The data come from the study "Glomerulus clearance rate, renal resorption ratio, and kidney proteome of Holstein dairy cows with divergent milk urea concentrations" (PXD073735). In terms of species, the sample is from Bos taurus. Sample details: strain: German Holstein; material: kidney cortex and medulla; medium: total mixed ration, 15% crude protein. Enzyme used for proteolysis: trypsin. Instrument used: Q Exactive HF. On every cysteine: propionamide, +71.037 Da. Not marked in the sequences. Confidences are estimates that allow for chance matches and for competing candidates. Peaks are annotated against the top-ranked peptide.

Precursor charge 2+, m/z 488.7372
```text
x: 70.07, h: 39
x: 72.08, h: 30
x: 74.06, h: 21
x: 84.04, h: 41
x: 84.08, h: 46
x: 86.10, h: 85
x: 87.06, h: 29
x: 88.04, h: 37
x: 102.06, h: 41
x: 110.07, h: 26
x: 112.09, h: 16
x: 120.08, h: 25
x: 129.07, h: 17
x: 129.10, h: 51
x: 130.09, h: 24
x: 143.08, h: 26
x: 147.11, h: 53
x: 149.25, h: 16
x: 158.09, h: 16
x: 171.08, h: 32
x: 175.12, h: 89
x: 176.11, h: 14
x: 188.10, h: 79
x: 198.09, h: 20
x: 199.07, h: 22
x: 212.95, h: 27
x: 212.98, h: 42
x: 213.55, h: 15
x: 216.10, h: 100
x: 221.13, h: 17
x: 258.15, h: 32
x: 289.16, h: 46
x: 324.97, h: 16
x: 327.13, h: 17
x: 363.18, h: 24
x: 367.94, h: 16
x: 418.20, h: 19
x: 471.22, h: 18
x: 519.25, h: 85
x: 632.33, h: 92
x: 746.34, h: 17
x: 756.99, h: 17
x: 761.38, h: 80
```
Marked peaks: y(1) = 175.12, y(2) = 289.16, y(3) = 418.20, y(4) = 519.25, y(5) = 632.33, y(6) = 761.38, b(2) = 216.10, y(1)-NH3 = 158.09, b(2)-H2O = 198.09, b(2)-NH3 = 199.07, b(3)-H2O = 327.13, a(1) = 87.06, a(2) = 188.10, imm T = 74.06, imm E-H2O = 84.04, imm L/I = 86.10, imm E = 102.06, imm R-NH3 = 112.09
Ranked matches:
1. NTELTENR [firm, 99%]
Mods: none
Molecular formula: C38H65N13O17
Share of listed intensity explained: 57%
Backbone bonds with an ion: 6 of 7
From protein: Tetratricopeptide repeat, ankyrin repeat and coiled-coil containing 1 (TANC1, G3X6E6)
Protein positions: 402-409
Neutral mass: 975.460 Da
Residues whose order the peaks leave open: N1-T2